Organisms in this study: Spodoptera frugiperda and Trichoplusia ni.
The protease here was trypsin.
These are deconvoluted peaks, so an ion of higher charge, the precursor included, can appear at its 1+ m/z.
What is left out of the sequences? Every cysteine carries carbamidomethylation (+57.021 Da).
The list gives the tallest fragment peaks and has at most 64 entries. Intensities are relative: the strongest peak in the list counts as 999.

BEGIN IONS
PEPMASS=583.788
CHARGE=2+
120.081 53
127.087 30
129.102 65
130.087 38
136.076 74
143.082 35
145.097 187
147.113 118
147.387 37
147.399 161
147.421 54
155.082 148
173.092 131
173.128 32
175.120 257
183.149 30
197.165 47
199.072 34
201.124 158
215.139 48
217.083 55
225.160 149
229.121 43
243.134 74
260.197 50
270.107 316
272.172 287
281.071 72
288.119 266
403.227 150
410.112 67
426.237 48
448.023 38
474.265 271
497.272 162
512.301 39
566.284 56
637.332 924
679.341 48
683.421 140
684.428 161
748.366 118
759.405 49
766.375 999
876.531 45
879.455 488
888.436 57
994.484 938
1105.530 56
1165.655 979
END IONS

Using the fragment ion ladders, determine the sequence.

For the precursor at m/z 583.788 in charge state 2+, the neutral mass is 1165.561 Da.

Stepping through the y ions from the C-terminus, beginning from water plus a proton (19.018):
y1 175.120: +156.102 = R
y3 403.227: +228.107 = a mass that would fit D + L/I, or E + V, or M + P
y4 474.265: +71.038 = A
y5 637.332: +163.067 = Y
y6 766.375: +129.043 = E
y7 879.455: +113.080 = L/I
y8 994.484: +115.029 = D
What is left from the last y ion to MH+: 172.08 = a mass that would fit A + T

The b series is read from the N-terminus and starts from a proton (1.007):
b2 173.092: +172.085 = a mass that would fit A + T
b3 288.119: +115.027 = D

Reading, N- to C-terminus: <172.085>DLEYA<228.107>R (unresolved stretches are given as masses). I and L are not distinguished.

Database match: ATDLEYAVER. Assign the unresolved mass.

172.085 Da is AT, whose residues add up to 172.085.
228.107 Da is VE, whose residues add up to 228.111.
Its calculated mass is 1165.562 Da, and the precursor gives 1165.561.

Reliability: 99%
Interpreted peaks:
m/z 766.375: y6
m/z 994.484: y8
m/z 637.332: y5
m/z 879.455: y7
m/z 270.107: b3-H2O
m/z 474.265: y4
m/z 288.119: b3
m/z 175.120: y1
m/z 145.097: a2
m/z 403.227: y3
m/z 155.082: b2-H2O
m/z 173.092: b2
m/z 748.366: y6-H2O
m/z 136.076: imm. Y
m/z 243.134: int. LE
m/z 217.083: int. TD
m/z 215.139: int. LE-CO
m/z 199.072: int. TD-H2O